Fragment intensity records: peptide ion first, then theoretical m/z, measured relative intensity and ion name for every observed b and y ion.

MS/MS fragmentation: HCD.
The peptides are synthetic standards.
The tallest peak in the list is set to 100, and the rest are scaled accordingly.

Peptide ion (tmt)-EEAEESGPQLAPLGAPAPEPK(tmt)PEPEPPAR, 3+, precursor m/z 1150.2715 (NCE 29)
172.108 4 y3++
175.119 5 y1+
343.209 1 y3+
359.213 7 b1+
440.262 67 y4+
488.255 10 b2+
559.292 10 b3+
666.357 30 y6+
673.885 55 y10++
688.335 24 b4+
786.933 47 y12++
795.400 1 y7+
817.378 39 b5+
822.451 3 y13++
870.978 84 y14++
892.452 29 y8+
904.410 37 b6+
906.496 15 y15++
935.007 18 y16++
961.431 69 b7+
991.549 2 y17++
1040.075 71 y18++
1058.484 2 b8+
1075.594 22 y19++
1132.136 5 y20++
1186.542 42 b9+
1244.692 6 y22++
1273.202 5 y23++
1279.181 12 b21++
1299.627 43 b10+
1316.719 6 y24++
1346.763 27 y10+
1370.664 100 b11+
1392.229 8 b23++
1445.761 2 y26++
1475.806 2 y11+
1481.280 2 y27++
1505.276 12 b25++
1545.801 1 y28++
1572.858 31 y12+
1580.801 8 b13+
1637.822 9 b14+
1643.895 6 y13+
1708.859 18 b15+
1740.948 59 y14+
1811.985 5 y15+
1869.007 11 y16+
1876.949 5 b17+
1982.091 3 y17+

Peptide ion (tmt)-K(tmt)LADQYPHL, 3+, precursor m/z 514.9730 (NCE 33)
269.161 8 y2+
294.218 2 b1++
350.760 2 b2++
366.214 14 y3+
386.278 3 b3++
443.792 40 b4++
507.821 93 b5++
589.353 100 b6++
637.879 4 b7++
657.336 2 y5+
706.409 2 b8++
886.576 1 b4+
1014.635 1 b5+

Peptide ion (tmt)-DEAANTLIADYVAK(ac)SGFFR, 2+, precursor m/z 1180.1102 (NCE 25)
175.119 30 y1+
345.197 46 b1+
474.240 58 b2+
545.277 58 b3+
613.309 24 y5+
616.314 42 b4+
730.357 34 b5+
783.415 13 y6+
831.405 36 b6+
854.452 20 y7+
944.489 68 b7+
953.520 15 y8+
1057.573 66 b8+
1116.584 100 y9+
1128.610 21 b9+
1231.611 26 y10+
1243.637 73 b10+
1302.648 54 y11+
1415.732 34 y12+
1528.816 16 y13+

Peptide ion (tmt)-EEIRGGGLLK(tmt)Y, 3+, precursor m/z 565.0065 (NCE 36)
182.081 8 y1+
359.213 32 b1+
379.224 21 b4++
464.756 8 b7++
488.255 100 b2+
521.298 11 b8++
539.339 84 y2+
546.840 3 y8++
577.840 11 b9++
601.339 34 b3+
603.382 74 y9++
652.423 55 y3+
667.903 16 y10++
765.507 8 y4+
822.529 5 y5+
879.550 8 y6+
936.572 29 y7+
1041.589 5 b8+
1154.673 8 b9+

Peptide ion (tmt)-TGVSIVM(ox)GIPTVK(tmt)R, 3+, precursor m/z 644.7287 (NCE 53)
175.119 38 y1+
316.226 10 y3++
331.218 24 b1+
388.239 47 b2+
415.276 10 y5++
487.308 56 b3+
500.329 2 y7++
532.377 4 y2+
574.340 100 b4+
687.424 31 b5+
732.493 1 y4+
786.492 10 b6+
829.546 12 y5+
999.651 3 y7+

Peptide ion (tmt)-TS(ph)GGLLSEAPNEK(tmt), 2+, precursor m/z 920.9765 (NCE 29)
331.218 29 b1+
376.276 69 y1+
498.216 20 b2+
505.318 21 y2+
555.238 3 b3+
612.259 10 b4+
619.361 4 y3+
716.414 100 y4+
725.343 21 b5+
787.451 55 y5+
838.427 20 b6+
916.494 20 y6+
1003.526 35 y7+
1054.502 9 b8+
1116.610 19 y8+
1125.539 17 b9+
1229.694 5 y9+
1286.715 6 y10+
1343.737 19 y11+
1465.677 3 b12+